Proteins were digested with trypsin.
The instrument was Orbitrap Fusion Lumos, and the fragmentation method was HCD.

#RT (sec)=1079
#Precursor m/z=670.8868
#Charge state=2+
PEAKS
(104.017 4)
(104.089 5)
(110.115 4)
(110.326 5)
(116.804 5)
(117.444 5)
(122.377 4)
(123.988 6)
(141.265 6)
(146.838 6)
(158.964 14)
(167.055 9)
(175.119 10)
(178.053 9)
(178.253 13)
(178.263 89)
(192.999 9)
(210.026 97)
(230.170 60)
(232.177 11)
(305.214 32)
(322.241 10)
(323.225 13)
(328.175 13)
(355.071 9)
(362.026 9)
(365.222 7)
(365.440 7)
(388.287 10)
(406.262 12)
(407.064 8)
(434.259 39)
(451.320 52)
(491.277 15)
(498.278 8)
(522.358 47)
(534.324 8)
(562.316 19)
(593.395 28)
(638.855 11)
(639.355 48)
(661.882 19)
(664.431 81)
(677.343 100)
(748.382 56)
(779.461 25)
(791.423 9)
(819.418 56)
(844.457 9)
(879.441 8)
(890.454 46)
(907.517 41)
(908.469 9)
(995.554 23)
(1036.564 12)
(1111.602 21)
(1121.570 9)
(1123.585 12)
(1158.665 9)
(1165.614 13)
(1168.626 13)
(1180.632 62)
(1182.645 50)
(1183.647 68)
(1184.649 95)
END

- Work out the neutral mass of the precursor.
  The value is 1339.759 Da, the product of (m/z − 1.00728) and 2.

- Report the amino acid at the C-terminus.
  Lysine (K).

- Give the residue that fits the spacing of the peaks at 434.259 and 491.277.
  They sit 57.018 apart, and that matches glycine (G) (residue mass 57.021).

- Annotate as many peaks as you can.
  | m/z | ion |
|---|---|
| 451.32 | y1 +K[TMTpro] |
| 522.36 | y2 +A |
| 593.40 | y3 +A |
| 664.43 | y4 +A |
| 779.46 | y5 +D |
| 907.52 | y7 +GA |
| 434.26 | b1 +[TMTpro]-E |
| 491.28 | b2 +G |
| 562.32 | b3 +A |
| 677.34 | b4 +D |
| 748.38 | b5 +A |
| 819.42 | b6 +A |
| 890.45 | b7 +A |
| 406.26 | a1 |
| 534.32 | a3 |
| 791.42 | a6 |
| 661.88 | prec-H2O^2+ |
| 305.21 | whole tag |

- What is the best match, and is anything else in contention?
  [TMTpro]-EGADAAAK[TMTpro] (prob. 0.99)

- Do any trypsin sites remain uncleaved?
  The peptide contains none.